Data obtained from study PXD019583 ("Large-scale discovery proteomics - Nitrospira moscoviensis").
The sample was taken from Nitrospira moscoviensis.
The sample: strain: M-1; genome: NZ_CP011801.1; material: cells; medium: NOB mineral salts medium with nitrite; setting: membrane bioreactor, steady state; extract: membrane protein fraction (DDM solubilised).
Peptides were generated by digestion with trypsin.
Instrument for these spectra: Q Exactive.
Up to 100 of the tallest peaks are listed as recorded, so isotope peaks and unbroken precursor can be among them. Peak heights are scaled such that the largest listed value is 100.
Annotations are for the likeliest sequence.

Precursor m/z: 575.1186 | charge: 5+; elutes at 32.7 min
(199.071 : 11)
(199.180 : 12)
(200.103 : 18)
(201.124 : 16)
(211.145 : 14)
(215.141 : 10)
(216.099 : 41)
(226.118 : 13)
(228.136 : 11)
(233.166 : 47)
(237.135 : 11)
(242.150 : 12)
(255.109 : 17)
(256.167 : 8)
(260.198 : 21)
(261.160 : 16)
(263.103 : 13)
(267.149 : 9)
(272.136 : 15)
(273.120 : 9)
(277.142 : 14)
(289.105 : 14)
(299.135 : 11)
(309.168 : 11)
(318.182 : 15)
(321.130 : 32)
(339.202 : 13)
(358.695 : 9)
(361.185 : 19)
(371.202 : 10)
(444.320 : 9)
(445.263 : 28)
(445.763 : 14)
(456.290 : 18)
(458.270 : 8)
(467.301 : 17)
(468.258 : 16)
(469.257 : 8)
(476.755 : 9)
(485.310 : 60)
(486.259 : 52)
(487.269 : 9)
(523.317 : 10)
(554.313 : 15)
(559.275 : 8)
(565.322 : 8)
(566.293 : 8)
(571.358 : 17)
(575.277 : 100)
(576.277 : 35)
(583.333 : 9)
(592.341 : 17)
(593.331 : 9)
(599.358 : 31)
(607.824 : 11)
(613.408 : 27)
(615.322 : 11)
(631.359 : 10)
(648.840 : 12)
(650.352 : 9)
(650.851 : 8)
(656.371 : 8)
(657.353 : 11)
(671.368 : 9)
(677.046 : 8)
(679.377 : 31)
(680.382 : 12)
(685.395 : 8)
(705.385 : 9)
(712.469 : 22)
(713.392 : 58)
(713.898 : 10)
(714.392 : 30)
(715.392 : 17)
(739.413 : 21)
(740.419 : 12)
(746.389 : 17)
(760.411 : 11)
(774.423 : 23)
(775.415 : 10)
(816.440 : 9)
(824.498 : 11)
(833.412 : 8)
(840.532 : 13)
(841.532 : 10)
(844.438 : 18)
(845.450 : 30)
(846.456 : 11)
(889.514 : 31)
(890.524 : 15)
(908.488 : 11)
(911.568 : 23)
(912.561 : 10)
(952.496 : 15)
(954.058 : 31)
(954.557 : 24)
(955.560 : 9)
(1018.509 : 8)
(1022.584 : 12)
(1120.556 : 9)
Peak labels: 260.198 y2; 485.310 y5; 613.408 y6; 712.469 y7; 840.532 y8; 911.568 y9; 456.290 y9(2+); 592.341 y12(2+); 272.136 b2; 486.259 b4; 599.358 b5; 713.392 b6; 844.438 b7; 607.824 b10(2+); 657.353 b11(2+); 1022.584 y10-17; 583.333 y12-18(2+); 255.109 b2-17; 468.258 b4-18; 648.840 b11-17(2+); 705.385 b12-17(2+); 458.270 a4; 571.358 a5; 816.440 a7; 226.118 internal PAG; 242.150 internal AGL; 273.120 internal SGQ; 339.202 internal PAGL; 371.202 internal VDR; 714.392 b6 13C; 715.392 b6 13C2; 841.532 y8 13C
Likeliest peptide: DRLTINMVDRVLFDSGQAQVKPAGLK
Conf.: 99%
Formula: C125H211N37O38S | Theoretical neutral mass: 2870.5436 Da | Matched intensity: 36% | From protein: OmpA-like domain-containing protein (NITMOv2_2507, A0A0K2GD97) | Organism: Nitrospira moscoviensis | Stretches of unproven order: D1-R2, L3-T4, V8-R10, L12-D14, S15-Q17, P22-G24, L25-K26